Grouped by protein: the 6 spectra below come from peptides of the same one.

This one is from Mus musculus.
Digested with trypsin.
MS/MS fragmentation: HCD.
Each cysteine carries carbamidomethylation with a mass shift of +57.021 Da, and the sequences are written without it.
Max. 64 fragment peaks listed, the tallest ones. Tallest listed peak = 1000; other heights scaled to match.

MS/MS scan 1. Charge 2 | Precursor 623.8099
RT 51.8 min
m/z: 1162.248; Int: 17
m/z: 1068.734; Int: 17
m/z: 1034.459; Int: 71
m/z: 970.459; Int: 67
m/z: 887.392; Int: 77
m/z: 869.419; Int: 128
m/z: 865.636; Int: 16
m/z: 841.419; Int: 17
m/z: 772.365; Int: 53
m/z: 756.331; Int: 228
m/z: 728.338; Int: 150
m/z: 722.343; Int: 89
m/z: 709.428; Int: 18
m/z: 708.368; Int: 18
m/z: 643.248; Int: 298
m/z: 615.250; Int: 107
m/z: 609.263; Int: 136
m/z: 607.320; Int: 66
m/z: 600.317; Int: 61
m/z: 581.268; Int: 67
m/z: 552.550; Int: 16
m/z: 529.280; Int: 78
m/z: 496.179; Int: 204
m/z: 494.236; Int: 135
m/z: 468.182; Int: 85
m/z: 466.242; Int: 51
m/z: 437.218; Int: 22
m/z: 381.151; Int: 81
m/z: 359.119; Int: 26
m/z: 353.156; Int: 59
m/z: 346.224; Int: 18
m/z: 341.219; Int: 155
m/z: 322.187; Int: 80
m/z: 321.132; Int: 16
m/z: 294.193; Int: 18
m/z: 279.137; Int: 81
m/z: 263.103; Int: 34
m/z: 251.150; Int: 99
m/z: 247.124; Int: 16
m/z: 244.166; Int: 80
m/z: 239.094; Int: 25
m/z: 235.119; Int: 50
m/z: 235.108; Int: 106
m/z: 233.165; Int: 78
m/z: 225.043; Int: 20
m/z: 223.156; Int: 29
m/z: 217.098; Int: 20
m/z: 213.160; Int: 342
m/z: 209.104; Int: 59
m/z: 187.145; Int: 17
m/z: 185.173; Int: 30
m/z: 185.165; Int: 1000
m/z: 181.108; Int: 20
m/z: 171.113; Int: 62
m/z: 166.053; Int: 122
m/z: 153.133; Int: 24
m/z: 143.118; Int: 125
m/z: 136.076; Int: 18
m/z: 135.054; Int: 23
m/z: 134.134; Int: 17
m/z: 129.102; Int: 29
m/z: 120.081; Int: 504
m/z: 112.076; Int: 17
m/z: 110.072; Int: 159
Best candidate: VLFDGDAHILM[Oxidation] (prob. 99%)
Matched peaks:
m/z: 1162.248; Int: 17 (unknown)
m/z: 1068.734; Int: 17 (unknown)
m/z: 1034.459; Int: 71 (y9+)
m/z: 970.459; Int: 67 (y9-CH4SO+)
m/z: 887.392; Int: 77 (y8+)
m/z: 869.419; Int: 128 (unknown)
m/z: 865.636; Int: 16 (unknown)
m/z: 841.419; Int: 17 (unknown)
m/z: 772.365; Int: 53 (y7+)
m/z: 756.331; Int: 228 (unknown)
m/z: 728.338; Int: 150 (unknown)
m/z: 722.343; Int: 89 (unknown)
m/z: 709.428; Int: 18 (unknown)
m/z: 708.368; Int: 18 (y7-CH4SO+)
m/z: 643.248; Int: 298 (unknown)
m/z: 615.250; Int: 107 (unknown)
m/z: 609.263; Int: 136 (unknown)
m/z: 607.320; Int: 66 (unknown)
m/z: 600.317; Int: 61 (y5+)
m/z: 581.268; Int: 67 (unknown)
m/z: 552.550; Int: 16 (unknown)
m/z: 529.280; Int: 78 (y4+)
m/z: 496.179; Int: 204 (unknown)
m/z: 494.236; Int: 135 (unknown)
m/z: 468.182; Int: 85 (unknown)
m/z: 466.242; Int: 51 (unknown)
m/z: 437.218; Int: 22 (unknown)
m/z: 381.151; Int: 81 (internal GDAH)
m/z: 359.119; Int: 26 (internal DGDA)
m/z: 353.156; Int: 59 (unknown)
m/z: 346.224; Int: 18 (unknown)
m/z: 341.219; Int: 155 (unknown)
m/z: 322.187; Int: 80 (internal AHI)
m/z: 321.132; Int: 16 (unknown)
m/z: 294.193; Int: 18 (unknown)
m/z: 279.137; Int: 81 (y2+)
m/z: 263.103; Int: 34 (internal FD)
m/z: 251.150; Int: 99 (internal HI)
m/z: 247.124; Int: 16 (unknown)
m/z: 244.166; Int: 80 (unknown)
m/z: 239.094; Int: 25 (unknown)
m/z: 235.119; Int: 50 (unknown)
m/z: 235.108; Int: 106 (internal FD-CO)
m/z: 233.165; Int: 78 (unknown)
m/z: 225.043; Int: 20 (unknown)
m/z: 223.156; Int: 29 (internal HI-CO)
m/z: 217.098; Int: 20 (unknown)
m/z: 213.160; Int: 342 (b2+)
m/z: 209.104; Int: 59 (internal AH)
m/z: 187.145; Int: 17 (unknown)
m/z: 185.173; Int: 30 (unknown)
m/z: 185.165; Int: 1000 (a2+)
m/z: 181.108; Int: 20 (internal AH-CO)
m/z: 171.113; Int: 62 (unknown)
m/z: 166.053; Int: 122 (y1+)
m/z: 153.133; Int: 24 (unknown)
m/z: 143.118; Int: 125 (unknown)
m/z: 136.076; Int: 18 (unknown)
m/z: 135.054; Int: 23 (unknown)
m/z: 134.134; Int: 17 (unknown)
m/z: 129.102; Int: 29 (unknown)
m/z: 120.081; Int: 504 (imm. F)
m/z: 112.076; Int: 17 (unknown)
m/z: 110.072; Int: 159 (imm. H)

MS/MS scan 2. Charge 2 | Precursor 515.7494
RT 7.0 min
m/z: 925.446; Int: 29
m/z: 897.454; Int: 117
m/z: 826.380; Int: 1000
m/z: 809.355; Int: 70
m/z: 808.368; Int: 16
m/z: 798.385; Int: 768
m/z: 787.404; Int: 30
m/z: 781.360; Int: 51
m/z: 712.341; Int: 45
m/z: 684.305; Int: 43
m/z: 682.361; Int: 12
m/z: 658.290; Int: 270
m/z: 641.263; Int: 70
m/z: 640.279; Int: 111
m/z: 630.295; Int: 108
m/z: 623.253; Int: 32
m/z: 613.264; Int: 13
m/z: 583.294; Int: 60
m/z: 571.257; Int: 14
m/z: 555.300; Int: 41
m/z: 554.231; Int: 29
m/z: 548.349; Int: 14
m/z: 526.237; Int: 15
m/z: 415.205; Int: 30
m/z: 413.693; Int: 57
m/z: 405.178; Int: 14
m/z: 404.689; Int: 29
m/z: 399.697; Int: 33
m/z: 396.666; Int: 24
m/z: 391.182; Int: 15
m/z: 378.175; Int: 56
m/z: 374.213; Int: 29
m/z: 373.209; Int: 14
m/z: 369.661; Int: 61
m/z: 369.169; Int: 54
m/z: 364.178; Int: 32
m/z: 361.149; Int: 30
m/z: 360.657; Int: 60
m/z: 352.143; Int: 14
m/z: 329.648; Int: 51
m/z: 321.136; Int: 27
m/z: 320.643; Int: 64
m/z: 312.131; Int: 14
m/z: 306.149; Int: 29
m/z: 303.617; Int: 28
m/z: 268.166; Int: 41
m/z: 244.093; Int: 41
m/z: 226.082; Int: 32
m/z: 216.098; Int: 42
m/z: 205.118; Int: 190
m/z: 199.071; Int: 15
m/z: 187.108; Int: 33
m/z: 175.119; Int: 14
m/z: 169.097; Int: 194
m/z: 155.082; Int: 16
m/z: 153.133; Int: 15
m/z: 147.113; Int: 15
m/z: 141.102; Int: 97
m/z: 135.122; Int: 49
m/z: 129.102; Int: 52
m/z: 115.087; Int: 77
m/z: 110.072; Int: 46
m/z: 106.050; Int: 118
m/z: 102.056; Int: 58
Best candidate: NENRGSPAVS (prob. 99%)
Matched peaks:
m/z: 925.446; Int: 29 (b9+)
m/z: 897.454; Int: 117 (a9+)
m/z: 826.380; Int: 1000 (b8+)
m/z: 809.355; Int: 70 (b8-NH3+)
m/z: 808.368; Int: 16 (b8-H2O+)
m/z: 798.385; Int: 768 (a8+)
m/z: 787.404; Int: 30 (y8+)
m/z: 781.360; Int: 51 (unknown)
m/z: 712.341; Int: 45 (unknown)
m/z: 684.305; Int: 43 (unknown)
m/z: 682.361; Int: 12 (unknown)
m/z: 658.290; Int: 270 (b6+)
m/z: 641.263; Int: 70 (b6-NH3+)
m/z: 640.279; Int: 111 (b6-H2O+)
m/z: 630.295; Int: 108 (a6+)
m/z: 623.253; Int: 32 (unknown)
m/z: 613.264; Int: 13 (unknown)
m/z: 583.294; Int: 60 (unknown)
m/z: 571.257; Int: 14 (b5+)
m/z: 555.300; Int: 41 (unknown)
m/z: 554.231; Int: 29 (b5-NH3+)
m/z: 548.349; Int: 14 (unknown)
m/z: 526.237; Int: 15 (unknown)
m/z: 415.205; Int: 30 (internal NRGS)
m/z: 413.693; Int: 57 (b8++)
m/z: 405.178; Int: 14 (b8-NH3++)
m/z: 404.689; Int: 29 (b8-H2O++)
m/z: 399.697; Int: 33 (unknown)
m/z: 396.666; Int: 24 (unknown)
m/z: 391.182; Int: 15 (unknown)
m/z: 378.175; Int: 56 (b7++)
m/z: 374.213; Int: 29 (unknown)
m/z: 373.209; Int: 14 (y4+)
m/z: 369.661; Int: 61 (b7-NH3++)
m/z: 369.169; Int: 54 (b7-H2O++)
m/z: 364.178; Int: 32 (unknown)
m/z: 361.149; Int: 30 (unknown)
m/z: 360.657; Int: 60 (unknown)
m/z: 352.143; Int: 14 (unknown)
m/z: 329.648; Int: 51 (b6++)
m/z: 321.136; Int: 27 (b6-NH3++)
m/z: 320.643; Int: 64 (b6-H2O++)
m/z: 312.131; Int: 14 (unknown)
m/z: 306.149; Int: 29 (unknown)
m/z: 303.617; Int: 28 (unknown)
m/z: 268.166; Int: 41 (internal PAV)
m/z: 244.093; Int: 41 (b2+)
m/z: 226.082; Int: 32 (b2-H2O+)
m/z: 216.098; Int: 42 (a2+)
m/z: 205.118; Int: 190 (y2+)
m/z: 199.071; Int: 15 (unknown)
m/z: 187.108; Int: 33 (y2-H2O+)
m/z: 175.119; Int: 14 (unknown)
m/z: 169.097; Int: 194 (internal PA)
m/z: 155.082; Int: 16 (unknown)
m/z: 153.133; Int: 15 (unknown)
m/z: 147.113; Int: 15 (unknown)
m/z: 141.102; Int: 97 (internal PA-CO)
m/z: 135.122; Int: 49 (unknown)
m/z: 129.102; Int: 52 (unknown)
m/z: 115.087; Int: 77 (unknown)
m/z: 110.072; Int: 46 (unknown)
m/z: 106.050; Int: 118 (y1+)
m/z: 102.056; Int: 58 (imm. E)

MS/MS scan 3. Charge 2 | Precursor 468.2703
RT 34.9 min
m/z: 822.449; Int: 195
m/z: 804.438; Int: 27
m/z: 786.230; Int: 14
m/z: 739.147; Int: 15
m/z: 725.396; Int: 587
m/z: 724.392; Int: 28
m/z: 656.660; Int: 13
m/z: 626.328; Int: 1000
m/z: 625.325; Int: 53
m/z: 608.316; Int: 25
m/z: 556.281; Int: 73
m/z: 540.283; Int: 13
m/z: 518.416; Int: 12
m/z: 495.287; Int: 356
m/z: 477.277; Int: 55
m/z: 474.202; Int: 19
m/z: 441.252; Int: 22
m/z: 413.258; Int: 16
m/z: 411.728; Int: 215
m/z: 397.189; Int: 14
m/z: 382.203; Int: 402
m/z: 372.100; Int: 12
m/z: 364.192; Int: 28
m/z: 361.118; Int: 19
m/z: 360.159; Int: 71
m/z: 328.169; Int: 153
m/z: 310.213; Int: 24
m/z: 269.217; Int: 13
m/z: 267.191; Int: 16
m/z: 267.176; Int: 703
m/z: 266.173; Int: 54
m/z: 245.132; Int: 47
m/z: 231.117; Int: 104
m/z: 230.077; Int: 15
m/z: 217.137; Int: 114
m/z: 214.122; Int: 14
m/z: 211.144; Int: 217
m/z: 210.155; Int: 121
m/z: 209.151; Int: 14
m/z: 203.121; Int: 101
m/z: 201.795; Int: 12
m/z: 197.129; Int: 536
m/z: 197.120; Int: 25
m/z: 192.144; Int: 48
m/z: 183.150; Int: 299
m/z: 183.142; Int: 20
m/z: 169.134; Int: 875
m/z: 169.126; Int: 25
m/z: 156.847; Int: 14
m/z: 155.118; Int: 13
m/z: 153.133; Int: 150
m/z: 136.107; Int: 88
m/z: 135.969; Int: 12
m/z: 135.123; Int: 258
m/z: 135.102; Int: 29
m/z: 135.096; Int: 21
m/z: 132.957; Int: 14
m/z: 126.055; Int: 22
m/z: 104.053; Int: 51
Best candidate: LPVMLDGGK[Label:13C(6)] (prob. 99%)
Matched peaks:
m/z: 822.449; Int: 195 (y8+)
m/z: 804.438; Int: 27 (y8-H2O+)
m/z: 786.230; Int: 14 (unknown)
m/z: 739.147; Int: 15 (unknown)
m/z: 725.396; Int: 587 (y7+)
m/z: 724.392; Int: 28 (unknown)
m/z: 656.660; Int: 13 (unknown)
m/z: 626.328; Int: 1000 (y6+)
m/z: 625.325; Int: 53 (unknown)
m/z: 608.316; Int: 25 (y6-H2O+)
m/z: 556.281; Int: 73 (internal PVMLD)
m/z: 540.283; Int: 13 (unknown)
m/z: 518.416; Int: 12 (unknown)
m/z: 495.287; Int: 356 (y5+)
m/z: 477.277; Int: 55 (y5-H2O+)
m/z: 474.202; Int: 19 (unknown)
m/z: 441.252; Int: 22 (b4+)
m/z: 413.258; Int: 16 (a4+)
m/z: 411.728; Int: 215 (y8++)
m/z: 397.189; Int: 14 (unknown)
m/z: 382.203; Int: 402 (y4+)
m/z: 372.100; Int: 12 (unknown)
m/z: 364.192; Int: 28 (y4-H2O+)
m/z: 361.118; Int: 19 (unknown)
m/z: 360.159; Int: 71 (internal MLD)
m/z: 328.169; Int: 153 (internal PVM)
m/z: 310.213; Int: 24 (b3+)
m/z: 269.217; Int: 13 (unknown)
m/z: 267.191; Int: 16 (unknown)
m/z: 267.176; Int: 703 (y3+)
m/z: 266.173; Int: 54 (unknown)
m/z: 245.132; Int: 47 (internal ML)
m/z: 231.117; Int: 104 (internal VM)
m/z: 230.077; Int: 15 (internal DGG)
m/z: 217.137; Int: 114 (internal ML-CO)
m/z: 214.122; Int: 14 (unknown)
m/z: 211.144; Int: 217 (b2+)
m/z: 210.155; Int: 121 (y2+)
m/z: 209.151; Int: 14 (unknown)
m/z: 203.121; Int: 101 (internal VM-CO)
m/z: 201.795; Int: 12 (unknown)
m/z: 197.129; Int: 536 (internal PV)
m/z: 197.120; Int: 25 (unknown)
m/z: 192.144; Int: 48 (y2-H2O+)
m/z: 183.150; Int: 299 (a2+)
m/z: 183.142; Int: 20 (unknown)
m/z: 169.134; Int: 875 (internal PV-CO)
m/z: 169.126; Int: 25 (unknown)
m/z: 156.847; Int: 14 (unknown)
m/z: 155.118; Int: 13 (unknown)
m/z: 153.133; Int: 150 (y1+)
m/z: 136.107; Int: 88 (y1-NH3+)
m/z: 135.969; Int: 12 (unknown)
m/z: 135.123; Int: 258 (y1-H2O+)
m/z: 135.102; Int: 29 (unknown)
m/z: 135.096; Int: 21 (unknown)
m/z: 132.957; Int: 14 (unknown)
m/z: 126.055; Int: 22 (unknown)
m/z: 104.053; Int: 51 (imm. M)

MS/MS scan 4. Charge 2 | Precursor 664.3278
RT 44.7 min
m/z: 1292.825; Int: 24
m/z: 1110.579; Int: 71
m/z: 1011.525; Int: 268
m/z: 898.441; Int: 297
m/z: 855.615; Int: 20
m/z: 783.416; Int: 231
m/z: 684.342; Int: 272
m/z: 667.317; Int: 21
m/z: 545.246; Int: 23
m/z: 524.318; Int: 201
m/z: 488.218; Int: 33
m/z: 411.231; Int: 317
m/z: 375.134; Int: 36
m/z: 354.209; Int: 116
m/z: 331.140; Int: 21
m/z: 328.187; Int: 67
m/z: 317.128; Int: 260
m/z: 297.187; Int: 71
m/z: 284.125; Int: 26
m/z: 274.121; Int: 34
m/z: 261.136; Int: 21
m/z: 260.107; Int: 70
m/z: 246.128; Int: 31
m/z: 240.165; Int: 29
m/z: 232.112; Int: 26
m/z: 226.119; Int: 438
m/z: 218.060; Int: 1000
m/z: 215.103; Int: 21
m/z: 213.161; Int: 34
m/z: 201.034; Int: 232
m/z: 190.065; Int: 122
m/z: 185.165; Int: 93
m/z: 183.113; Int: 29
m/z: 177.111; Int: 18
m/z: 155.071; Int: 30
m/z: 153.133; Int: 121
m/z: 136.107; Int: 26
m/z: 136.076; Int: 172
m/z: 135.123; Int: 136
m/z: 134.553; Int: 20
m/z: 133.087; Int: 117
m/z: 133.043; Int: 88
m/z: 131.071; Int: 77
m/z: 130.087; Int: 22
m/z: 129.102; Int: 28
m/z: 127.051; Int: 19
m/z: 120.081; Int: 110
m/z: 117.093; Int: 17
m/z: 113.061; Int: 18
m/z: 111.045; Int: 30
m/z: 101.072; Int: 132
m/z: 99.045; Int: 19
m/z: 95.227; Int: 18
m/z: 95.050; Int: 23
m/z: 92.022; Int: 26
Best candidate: GCVLDVCLGGGSK[Label:13C(6)] (prob. 99%)
Matched peaks:
m/z: 1292.825; Int: 24 (unknown)
m/z: 1110.579; Int: 71 (unknown)
m/z: 1011.525; Int: 268 (y10+)
m/z: 898.441; Int: 297 (y9+)
m/z: 855.615; Int: 20 (unknown)
m/z: 783.416; Int: 231 (y8+)
m/z: 684.342; Int: 272 (y7+)
m/z: 667.317; Int: 21 (y7-NH3+)
m/z: 545.246; Int: 23 (b5+)
m/z: 524.318; Int: 201 (y6+)
m/z: 488.218; Int: 33 (internal CVLD)
m/z: 411.231; Int: 317 (y5+)
m/z: 375.134; Int: 36 (internal DVC)
m/z: 354.209; Int: 116 (y4+)
m/z: 331.140; Int: 21 (unknown)
m/z: 328.187; Int: 67 (internal VLD)
m/z: 317.128; Int: 260 (b3+)
m/z: 297.187; Int: 71 (y3+)
m/z: 284.125; Int: 26 (unknown)
m/z: 274.121; Int: 34 (internal CL)
m/z: 261.136; Int: 21 (unknown)
m/z: 260.107; Int: 70 (internal CV)
m/z: 246.128; Int: 31 (internal CL-CO)
m/z: 240.165; Int: 29 (y2+)
m/z: 232.112; Int: 26 (internal CV-CO)
m/z: 226.119; Int: 438 (unknown)
m/z: 218.060; Int: 1000 (b2+)
m/z: 215.103; Int: 21 (internal DV)
m/z: 213.161; Int: 34 (internal VL)
m/z: 201.034; Int: 232 (unknown)
m/z: 190.065; Int: 122 (a2+)
m/z: 185.165; Int: 93 (internal VL-CO)
m/z: 183.113; Int: 29 (unknown)
m/z: 177.111; Int: 18 (unknown)
m/z: 155.071; Int: 30 (unknown)
m/z: 153.133; Int: 121 (y1+)
m/z: 136.107; Int: 26 (y1-NH3+)
m/z: 136.076; Int: 172 (unknown)
m/z: 135.123; Int: 136 (y1-H2O+)
m/z: 134.553; Int: 20 (unknown)
m/z: 133.087; Int: 117 (unknown)
m/z: 133.043; Int: 88 (imm. C(cam))
m/z: 131.071; Int: 77 (unknown)
m/z: 130.087; Int: 22 (unknown)
m/z: 129.102; Int: 28 (unknown)
m/z: 127.051; Int: 19 (unknown)
m/z: 120.081; Int: 110 (unknown)
m/z: 117.093; Int: 17 (unknown)
m/z: 113.061; Int: 18 (unknown)
m/z: 111.045; Int: 30 (unknown)
m/z: 101.072; Int: 132 (unknown)
m/z: 99.045; Int: 19 (unknown)
m/z: 95.227; Int: 18 (unknown)
m/z: 95.050; Int: 23 (unknown)
m/z: 92.022; Int: 26 (unknown)

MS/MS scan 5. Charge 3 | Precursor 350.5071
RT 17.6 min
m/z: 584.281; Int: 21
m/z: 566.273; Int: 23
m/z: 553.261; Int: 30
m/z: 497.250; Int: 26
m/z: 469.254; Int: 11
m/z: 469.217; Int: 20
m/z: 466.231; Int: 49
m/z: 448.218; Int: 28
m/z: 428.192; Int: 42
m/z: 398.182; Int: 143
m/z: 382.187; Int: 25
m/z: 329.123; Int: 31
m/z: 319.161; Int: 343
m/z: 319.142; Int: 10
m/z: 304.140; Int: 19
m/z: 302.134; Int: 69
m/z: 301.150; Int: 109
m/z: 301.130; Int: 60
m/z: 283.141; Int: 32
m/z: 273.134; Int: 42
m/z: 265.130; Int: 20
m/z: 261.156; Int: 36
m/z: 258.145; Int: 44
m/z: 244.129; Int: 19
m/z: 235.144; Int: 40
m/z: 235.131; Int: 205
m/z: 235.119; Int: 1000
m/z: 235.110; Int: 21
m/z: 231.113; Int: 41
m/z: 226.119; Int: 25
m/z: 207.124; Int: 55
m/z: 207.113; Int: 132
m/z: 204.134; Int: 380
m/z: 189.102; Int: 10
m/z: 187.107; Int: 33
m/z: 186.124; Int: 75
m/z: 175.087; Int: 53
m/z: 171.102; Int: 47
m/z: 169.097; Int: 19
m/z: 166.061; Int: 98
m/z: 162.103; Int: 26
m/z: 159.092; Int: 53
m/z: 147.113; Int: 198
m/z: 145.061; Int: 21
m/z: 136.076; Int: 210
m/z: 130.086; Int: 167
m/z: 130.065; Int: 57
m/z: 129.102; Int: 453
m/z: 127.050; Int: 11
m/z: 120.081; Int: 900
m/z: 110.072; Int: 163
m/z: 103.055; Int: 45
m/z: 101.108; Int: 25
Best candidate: PHYVSFDGK (prob. 99%)
Matched peaks:
m/z: 584.281; Int: 21 (b5+)
m/z: 566.273; Int: 23 (b5-H2O+)
m/z: 553.261; Int: 30 (y5+)
m/z: 497.250; Int: 26 (b4+)
m/z: 469.254; Int: 11 (a4+)
m/z: 469.217; Int: 20 (unknown)
m/z: 466.231; Int: 49 (y4+)
m/z: 448.218; Int: 28 (y4-H2O+)
m/z: 428.192; Int: 42 (unknown)
m/z: 398.182; Int: 143 (b3+)
m/z: 382.187; Int: 25 (unknown)
m/z: 329.123; Int: 31 (unknown)
m/z: 319.161; Int: 343 (y3+)
m/z: 319.142; Int: 10 (unknown)
m/z: 304.140; Int: 19 (unknown)
m/z: 302.134; Int: 69 (y3-NH3+)
m/z: 301.150; Int: 109 (y3-H2O+)
m/z: 301.130; Int: 60 (internal HY)
m/z: 283.141; Int: 32 (unknown)
m/z: 273.134; Int: 42 (internal HY-CO)
m/z: 265.130; Int: 20 (unknown)
m/z: 261.156; Int: 36 (unknown)
m/z: 258.145; Int: 44 (unknown)
m/z: 244.129; Int: 19 (unknown)
m/z: 235.144; Int: 40 (unknown)
m/z: 235.131; Int: 205 (unknown)
m/z: 235.119; Int: 1000 (b2+)
m/z: 235.110; Int: 21 (internal SF)
m/z: 231.113; Int: 41 (unknown)
m/z: 226.119; Int: 25 (unknown)
m/z: 207.124; Int: 55 (a2+)
m/z: 207.113; Int: 132 (internal SF-CO)
m/z: 204.134; Int: 380 (y2+)
m/z: 189.102; Int: 10 (unknown)
m/z: 187.107; Int: 33 (y2-NH3+)
m/z: 186.124; Int: 75 (y2-H2O+)
m/z: 175.087; Int: 53 (unknown)
m/z: 171.102; Int: 47 (unknown)
m/z: 169.097; Int: 19 (unknown)
m/z: 166.061; Int: 98 (unknown)
m/z: 162.103; Int: 26 (unknown)
m/z: 159.092; Int: 53 (unknown)
m/z: 147.113; Int: 198 (y1+)
m/z: 145.061; Int: 21 (unknown)
m/z: 136.076; Int: 210 (imm. Y)
m/z: 130.086; Int: 167 (y1-NH3+)
m/z: 130.065; Int: 57 (unknown)
m/z: 129.102; Int: 453 (y1-H2O+)
m/z: 127.050; Int: 11 (unknown)
m/z: 120.081; Int: 900 (imm. F)
m/z: 110.072; Int: 163 (imm. H)
m/z: 103.055; Int: 45 (unknown)
m/z: 101.108; Int: 25 (imm. K)

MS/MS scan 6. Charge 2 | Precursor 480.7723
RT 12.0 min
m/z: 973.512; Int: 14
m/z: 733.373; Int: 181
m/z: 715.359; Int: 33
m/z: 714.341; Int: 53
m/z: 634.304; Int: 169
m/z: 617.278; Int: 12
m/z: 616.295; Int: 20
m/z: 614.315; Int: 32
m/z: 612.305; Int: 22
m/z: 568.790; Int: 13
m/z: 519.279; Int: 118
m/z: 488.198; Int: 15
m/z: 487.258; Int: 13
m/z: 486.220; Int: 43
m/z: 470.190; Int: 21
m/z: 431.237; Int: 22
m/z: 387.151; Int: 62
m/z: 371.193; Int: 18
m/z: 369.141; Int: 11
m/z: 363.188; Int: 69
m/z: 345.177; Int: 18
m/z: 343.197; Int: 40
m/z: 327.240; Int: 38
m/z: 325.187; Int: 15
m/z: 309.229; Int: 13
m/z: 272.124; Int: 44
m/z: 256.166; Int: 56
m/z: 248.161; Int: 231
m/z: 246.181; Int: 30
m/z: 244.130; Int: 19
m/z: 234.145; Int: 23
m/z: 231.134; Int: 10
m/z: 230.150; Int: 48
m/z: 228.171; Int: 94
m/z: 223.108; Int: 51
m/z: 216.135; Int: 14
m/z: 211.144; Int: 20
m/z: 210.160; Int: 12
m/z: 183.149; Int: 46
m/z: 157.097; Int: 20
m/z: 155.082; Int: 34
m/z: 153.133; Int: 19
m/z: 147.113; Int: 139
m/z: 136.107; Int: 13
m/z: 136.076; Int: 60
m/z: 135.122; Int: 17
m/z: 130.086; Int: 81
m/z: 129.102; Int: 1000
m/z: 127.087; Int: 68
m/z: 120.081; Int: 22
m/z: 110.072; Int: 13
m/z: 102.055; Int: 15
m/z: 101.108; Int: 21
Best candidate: VKVN[Deamidated]GVDTK (prob. 99%)
Matched peaks:
m/z: 973.512; Int: 14 (unknown)
m/z: 733.373; Int: 181 (y7+)
m/z: 715.359; Int: 33 (y7-H2O+)
m/z: 714.341; Int: 53 (unknown)
m/z: 634.304; Int: 169 (y6+)
m/z: 617.278; Int: 12 (y6-NH3+)
m/z: 616.295; Int: 20 (y6-H2O+)
m/z: 614.315; Int: 32 (unknown)
m/z: 612.305; Int: 22 (unknown)
m/z: 568.790; Int: 13 (unknown)
m/z: 519.279; Int: 118 (y5+)
m/z: 488.198; Int: 15 (unknown)
m/z: 487.258; Int: 13 (unknown)
m/z: 486.220; Int: 43 (unknown)
m/z: 470.190; Int: 21 (unknown)
m/z: 431.237; Int: 22 (y8++)
m/z: 387.151; Int: 62 (internal N[Deamidated]GVD)
m/z: 371.193; Int: 18 (internal VN[Deamidated]GV)
m/z: 369.141; Int: 11 (unknown)
m/z: 363.188; Int: 69 (y3+)
m/z: 345.177; Int: 18 (y3-H2O+)
m/z: 343.197; Int: 40 (internal KVN[Deamidated])
m/z: 327.240; Int: 38 (b3+)
m/z: 325.187; Int: 15 (unknown)
m/z: 309.229; Int: 13 (b3-H2O+)
m/z: 272.124; Int: 44 (internal VN[Deamidated]G)
m/z: 256.166; Int: 56 (unknown)
m/z: 248.161; Int: 231 (y2+)
m/z: 246.181; Int: 30 (unknown)
m/z: 244.130; Int: 19 (unknown)
m/z: 234.145; Int: 23 (unknown)
m/z: 231.134; Int: 10 (y2-NH3+)
m/z: 230.150; Int: 48 (y2-H2O+)
m/z: 228.171; Int: 94 (b2+)
m/z: 223.108; Int: 51 (unknown)
m/z: 216.135; Int: 14 (unknown)
m/z: 211.144; Int: 20 (b2-NH3+)
m/z: 210.160; Int: 12 (b2-H2O+)
m/z: 183.149; Int: 46 (unknown)
m/z: 157.097; Int: 20 (internal GV)
m/z: 155.082; Int: 34 (unknown)
m/z: 153.133; Int: 19 (unknown)
m/z: 147.113; Int: 139 (y1+)
m/z: 136.107; Int: 13 (unknown)
m/z: 136.076; Int: 60 (unknown)
m/z: 135.122; Int: 17 (unknown)
m/z: 130.086; Int: 81 (y1-NH3+)
m/z: 129.102; Int: 1000 (y1-H2O+)
m/z: 127.087; Int: 68 (unknown)
m/z: 120.081; Int: 22 (unknown)
m/z: 110.072; Int: 13 (unknown)
m/z: 102.055; Int: 15 (unknown)
m/z: 101.108; Int: 21 (imm. K)

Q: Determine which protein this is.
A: Mucin-2 (Fcgbp, E9Q9C6).